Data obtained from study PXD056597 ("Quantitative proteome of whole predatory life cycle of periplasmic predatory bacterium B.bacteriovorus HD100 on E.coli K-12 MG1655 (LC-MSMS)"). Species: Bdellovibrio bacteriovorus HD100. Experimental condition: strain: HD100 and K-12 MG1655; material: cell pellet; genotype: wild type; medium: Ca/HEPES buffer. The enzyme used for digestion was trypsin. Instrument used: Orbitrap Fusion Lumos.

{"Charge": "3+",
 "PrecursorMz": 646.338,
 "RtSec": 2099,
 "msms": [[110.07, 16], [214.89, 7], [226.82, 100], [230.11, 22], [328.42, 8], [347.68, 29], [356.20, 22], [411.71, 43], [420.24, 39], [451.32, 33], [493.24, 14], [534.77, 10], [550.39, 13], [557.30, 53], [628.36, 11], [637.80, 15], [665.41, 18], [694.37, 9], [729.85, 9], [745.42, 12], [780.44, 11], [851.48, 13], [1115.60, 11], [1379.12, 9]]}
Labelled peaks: 451.32 [y1 +K[TMTpro]] | 550.39 [y2 +V] | 665.41 [y3 +D] | 780.44 [y4 +D] | 851.48 [y5 +A] | 1115.60 [y7 +YT] | 420.24 [b1 +[TMTpro]-D] | 557.30 [b2 +H] | 694.37 [b3 +H] | 347.68 [b3^2+] | 411.71 [b4^2+ +Q] | 493.24 [b5^2+ +Y] | 534.77 [b6-18^2+] | 110.07 [imm(H)]
Putative peptide: [TMTpro]-DHHQYTADDVK[TMTpro]
Confidence in the match: 99%
Modified residues: a TMTpro tag on the N-terminus and a TMTpro tag on K11
Chemical formula: C72[13C]14H131N19[15N]4O27
Explained intensity: 59%
Backbone bonds with an ion: 10 of 10
From protein: Tetraacyldisaccharide 4'-kinase (lpxK, Q6MMX4)
Residues: 270-280
Organism: Bdellovibrio bacteriovorus
Observed mass: 1935.992 Da